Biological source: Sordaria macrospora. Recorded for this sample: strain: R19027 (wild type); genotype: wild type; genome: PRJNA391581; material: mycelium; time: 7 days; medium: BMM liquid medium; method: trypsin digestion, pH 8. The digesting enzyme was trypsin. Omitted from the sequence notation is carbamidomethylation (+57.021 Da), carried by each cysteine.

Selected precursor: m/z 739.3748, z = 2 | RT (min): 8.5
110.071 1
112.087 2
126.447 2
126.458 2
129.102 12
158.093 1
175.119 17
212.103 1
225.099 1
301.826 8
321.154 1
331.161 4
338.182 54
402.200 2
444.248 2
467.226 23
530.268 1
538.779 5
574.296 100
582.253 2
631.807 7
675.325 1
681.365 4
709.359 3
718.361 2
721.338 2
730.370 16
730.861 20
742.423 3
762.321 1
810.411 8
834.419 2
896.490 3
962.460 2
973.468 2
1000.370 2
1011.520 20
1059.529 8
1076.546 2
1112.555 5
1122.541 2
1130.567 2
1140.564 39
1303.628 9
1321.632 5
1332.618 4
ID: KSDAPQLRDEYR
Confidence in the match: 99%
Next best: none found
PTMs: none
Elemental formula: C62H100N20O22
Mass error: +2.0 ppm
Matched intensity: 83%
Backbone bonds with an ion: 8 of 11
Protein match: non-specific serine/threonine protein kinase (SMACR_06180, A0A8S8ZRN2)
Measured neutral mass: 1476.735 Da
Order taken from the database: P5-R8
Explained peaks: y1 = 175.119, y2 = 338.182, y3 = 467.226, y4 = 582.253, y8 = 1076.546, y8^2 = 538.779, y9^2 = 574.296, y10^2 = 631.807, y11^2 = 675.325, b3 = 331.161, b4 = 402.200, b8 = 896.490, b9 = 1011.520, b10 = 1140.564, b11 = 1303.628, y1-NH3 = 158.093, y2-NH3 = 321.154, y7-NH3 = 962.460, y8-NH3 = 1059.529, y8-NH3^2 = 530.268, y9-NH3 = 1130.567, y11-NH3 = 1332.618, precursor-H2O^2 = 730.370, precursor-NH3^2 = 730.861, immonium R-NH3 = 112.087